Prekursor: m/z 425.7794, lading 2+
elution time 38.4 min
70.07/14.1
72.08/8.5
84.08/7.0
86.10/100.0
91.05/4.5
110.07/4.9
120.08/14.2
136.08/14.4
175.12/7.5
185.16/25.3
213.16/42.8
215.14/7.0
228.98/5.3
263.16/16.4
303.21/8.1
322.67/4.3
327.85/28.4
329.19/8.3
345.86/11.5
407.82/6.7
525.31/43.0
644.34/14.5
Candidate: VLLPVPGR
Assignment confidence: 0.95
Modifications: none
Calculated monoisotopic mass: 849.5436 Da
Error: +0.7 ppm
Bond coverage: 4 of 7
Neutral mass: 849.544 Da
Assignments: y(1) (175.12); y(3) (329.19); y(5) (525.31); y(5)++ (263.16); b(2) (213.16); a(2) (185.16); imm. P (70.07); imm. V (72.08); imm. L/I (86.10)

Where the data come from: In terms of species, the sample is from Saccharomyces cerevisiae. Sample conditions: strain: BY4741; material: cells; genotype: MAK3-protein A tagged; treatment: bait Mak3p (NatC); extract: IgG affinity purification of translating ribosomes (sel-TRAP). Digestion: trypsin. Spectra were recorded on Q Exactive using HCD fragmentation.